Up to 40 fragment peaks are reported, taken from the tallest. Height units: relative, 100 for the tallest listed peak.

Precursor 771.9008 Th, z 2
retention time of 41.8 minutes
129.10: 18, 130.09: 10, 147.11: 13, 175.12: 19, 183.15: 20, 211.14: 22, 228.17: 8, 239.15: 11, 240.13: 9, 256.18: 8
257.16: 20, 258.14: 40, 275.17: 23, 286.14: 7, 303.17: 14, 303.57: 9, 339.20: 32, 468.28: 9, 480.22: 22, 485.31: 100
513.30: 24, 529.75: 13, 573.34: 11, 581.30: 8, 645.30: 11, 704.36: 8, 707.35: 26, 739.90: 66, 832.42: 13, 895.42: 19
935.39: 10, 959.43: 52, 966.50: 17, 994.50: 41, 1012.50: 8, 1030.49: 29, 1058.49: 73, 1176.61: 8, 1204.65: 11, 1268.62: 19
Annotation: nothing assigned
Match: unidentified
Measured neutral mass: 1541.787 Da

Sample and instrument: The biological material was derived from Bos taurus. Conditions of this sample: strain: German Holstein; material: kidney cortex and medulla; medium: total mixed ration, 15% crude protein. Protein digestion was performed with trypsin. The measurements were made on Q Exactive HF.